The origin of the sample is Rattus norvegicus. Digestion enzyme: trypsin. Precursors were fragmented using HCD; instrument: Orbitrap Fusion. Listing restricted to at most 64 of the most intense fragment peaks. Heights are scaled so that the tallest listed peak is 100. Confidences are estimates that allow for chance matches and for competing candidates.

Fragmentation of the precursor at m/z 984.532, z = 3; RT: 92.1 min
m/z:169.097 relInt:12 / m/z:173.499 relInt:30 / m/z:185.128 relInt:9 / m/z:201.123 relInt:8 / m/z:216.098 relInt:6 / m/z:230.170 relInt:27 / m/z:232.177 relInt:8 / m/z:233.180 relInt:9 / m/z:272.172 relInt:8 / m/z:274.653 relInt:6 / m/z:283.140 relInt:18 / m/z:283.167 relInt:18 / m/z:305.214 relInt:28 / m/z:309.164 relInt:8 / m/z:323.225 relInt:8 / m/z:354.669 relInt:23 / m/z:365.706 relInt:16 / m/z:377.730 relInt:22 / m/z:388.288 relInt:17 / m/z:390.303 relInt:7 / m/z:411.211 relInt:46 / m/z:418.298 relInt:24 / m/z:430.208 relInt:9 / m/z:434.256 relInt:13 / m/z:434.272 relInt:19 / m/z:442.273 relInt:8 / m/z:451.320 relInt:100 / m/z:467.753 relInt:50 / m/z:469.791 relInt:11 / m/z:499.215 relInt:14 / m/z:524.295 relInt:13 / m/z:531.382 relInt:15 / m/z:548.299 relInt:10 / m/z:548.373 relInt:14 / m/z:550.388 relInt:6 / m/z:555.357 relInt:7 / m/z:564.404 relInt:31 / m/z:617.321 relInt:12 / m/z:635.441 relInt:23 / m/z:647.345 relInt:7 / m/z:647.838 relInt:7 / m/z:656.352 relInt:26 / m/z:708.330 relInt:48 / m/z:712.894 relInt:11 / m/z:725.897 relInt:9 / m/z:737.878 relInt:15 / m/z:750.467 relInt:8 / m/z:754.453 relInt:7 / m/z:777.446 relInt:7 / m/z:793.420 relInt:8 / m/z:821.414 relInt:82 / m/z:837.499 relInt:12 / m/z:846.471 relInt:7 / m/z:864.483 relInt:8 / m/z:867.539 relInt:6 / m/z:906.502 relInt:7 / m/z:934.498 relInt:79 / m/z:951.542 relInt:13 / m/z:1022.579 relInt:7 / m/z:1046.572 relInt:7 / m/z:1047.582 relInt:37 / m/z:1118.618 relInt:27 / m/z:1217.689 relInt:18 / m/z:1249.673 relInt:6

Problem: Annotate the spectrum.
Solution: y1 = 451.320; y2 = 564.404; y3 = 635.441; y4 = 750.467; y5 = 837.499; y6 = 951.542; y7 = 1022.579; b1 = 434.256; b2 = 548.299; b3 = 708.330; b4 = 821.414; b5 = 934.498; b6 = 1047.582; b7 = 1118.618; b8 = 1217.689; a4 = 793.420; a5 = 906.502; int PA = 169.097; int LA = 185.128; int VT = 201.123; int NT = 216.098; int PAN = 283.140; int PANTD = 499.215; cleaved tag = 305.214

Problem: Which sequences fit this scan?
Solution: [+304.2071]-ENC[+57.0215]LILAVTPANTDLANSDALK[+304.2071]
Reliability: 90%

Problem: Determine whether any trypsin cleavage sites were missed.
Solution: No site was missed.

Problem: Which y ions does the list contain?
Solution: y1, y2, y3, y4, y5, y6 and y7.

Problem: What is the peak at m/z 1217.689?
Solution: m/z 1217.689 is assigned as b8, that is, the first 8 residues (ENCLILAV), charge 1+.